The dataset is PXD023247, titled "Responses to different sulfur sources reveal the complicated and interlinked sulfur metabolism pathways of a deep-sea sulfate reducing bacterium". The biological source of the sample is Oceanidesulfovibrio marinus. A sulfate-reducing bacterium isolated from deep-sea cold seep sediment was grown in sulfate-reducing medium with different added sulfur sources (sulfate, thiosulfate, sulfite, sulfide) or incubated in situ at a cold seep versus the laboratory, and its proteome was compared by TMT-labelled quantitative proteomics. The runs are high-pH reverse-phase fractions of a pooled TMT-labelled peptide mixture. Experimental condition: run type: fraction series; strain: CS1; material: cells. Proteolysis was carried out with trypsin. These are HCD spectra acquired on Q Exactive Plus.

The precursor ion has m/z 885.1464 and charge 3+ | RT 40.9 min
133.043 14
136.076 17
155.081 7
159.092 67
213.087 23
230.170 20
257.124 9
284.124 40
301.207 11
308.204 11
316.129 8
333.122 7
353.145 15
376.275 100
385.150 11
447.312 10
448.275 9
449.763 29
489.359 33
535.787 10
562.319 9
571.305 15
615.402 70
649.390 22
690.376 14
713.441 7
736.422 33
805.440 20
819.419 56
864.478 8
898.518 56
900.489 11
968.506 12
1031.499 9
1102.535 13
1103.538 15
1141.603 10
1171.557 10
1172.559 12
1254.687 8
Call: [TMT6plex]-ALGLENANGALVANAM[Oxidation]PGEPAAK[TMT6plex]
ID confidence: 0.90
Monoisotopic mass: 2652.4311 Da; Precursor mass error: -5.2 ppm; Matched intensity: 43%; Bonds covered: 7 of 22; From protein: Probable periplasmic serine endoprotease DegP-like (DQK91_11640, A0A6P1ZI47); Location: 283-305; Measured neutral mass: 2652.417 Da
What each peak is: 230.170 = tag ion, 257.124 = ANA internal, 284.124 = PGE internal, 301.207 = b1+, 308.204 = y4++, 333.122 = NAM[Oxidation] internal, 376.275 = y1+, 447.312 = y2+, 449.763 = y7++, 615.402 = y4+, 713.441 = b5+, 898.518 = b7+